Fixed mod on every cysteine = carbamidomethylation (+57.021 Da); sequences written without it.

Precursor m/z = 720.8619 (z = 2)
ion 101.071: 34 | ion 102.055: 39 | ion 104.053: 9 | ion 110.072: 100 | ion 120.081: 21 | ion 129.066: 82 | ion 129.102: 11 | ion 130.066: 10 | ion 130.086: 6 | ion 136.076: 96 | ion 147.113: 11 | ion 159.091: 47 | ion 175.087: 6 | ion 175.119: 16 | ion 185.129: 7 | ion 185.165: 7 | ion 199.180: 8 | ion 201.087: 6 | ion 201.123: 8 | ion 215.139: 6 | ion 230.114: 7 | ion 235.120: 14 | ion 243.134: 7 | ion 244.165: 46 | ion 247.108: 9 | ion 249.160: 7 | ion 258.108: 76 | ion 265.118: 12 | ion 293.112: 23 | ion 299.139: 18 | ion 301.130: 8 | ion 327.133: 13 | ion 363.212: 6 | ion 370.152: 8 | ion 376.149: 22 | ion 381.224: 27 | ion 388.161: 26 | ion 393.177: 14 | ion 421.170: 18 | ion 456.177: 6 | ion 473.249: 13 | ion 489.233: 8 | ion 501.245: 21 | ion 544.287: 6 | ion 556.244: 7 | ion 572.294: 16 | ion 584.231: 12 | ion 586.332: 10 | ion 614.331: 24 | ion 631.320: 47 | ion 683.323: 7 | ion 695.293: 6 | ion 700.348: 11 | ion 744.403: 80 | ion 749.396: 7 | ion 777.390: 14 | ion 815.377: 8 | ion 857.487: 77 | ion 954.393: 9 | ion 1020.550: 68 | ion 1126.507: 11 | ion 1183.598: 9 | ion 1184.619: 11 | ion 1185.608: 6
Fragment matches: 147.113 = y1, 244.165 = y2, 381.224 = y3, 544.287 = y4, 631.320 = y5, 744.403 = y6, 857.487 = y7, 1020.550 = y8, 129.066 = b2, 258.108 = b3, 421.170 = b4, 584.231 = b5, 129.102 = y1-H2O, 130.086 = y1-NH3, 363.212 = y3-H2O, 101.071 = a2, 230.114 = a3, 393.177 = a4, 201.087 = internal-AE, 201.123 = internal-LS, 235.120 = internal-HP, 265.118 = internal-EY-CO, 293.112 = internal-EY, 299.139 = internal-YY-CO, 301.130 = internal-YH, 327.133 = internal-YY, 370.152 = internal-SYH-H2O, 388.161 = internal-SYH, 456.177 = internal-EYY, 501.245 = internal-LSYH, 102.055 = E immonium, 110.072 = H immonium, 136.076 = Y immonium
Match: GAEYYILSYHPK (prob. 99%)
PTMs: none; Chemical formula: C69H97N15O19; Backbone bonds with an ion: 10 of 11; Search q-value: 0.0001; Precursor neutral mass: 1439.709 Da; Order not shown by the fragments: G1-A2

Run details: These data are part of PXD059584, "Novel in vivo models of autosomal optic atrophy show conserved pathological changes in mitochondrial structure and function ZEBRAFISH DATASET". Biological source: Danio rerio. Peptides were produced with trypsin as the protease. Analysis was carried out on Q Exactive. Fragment peaks have been charge-reduced to 1+ wherever their charge could be determined.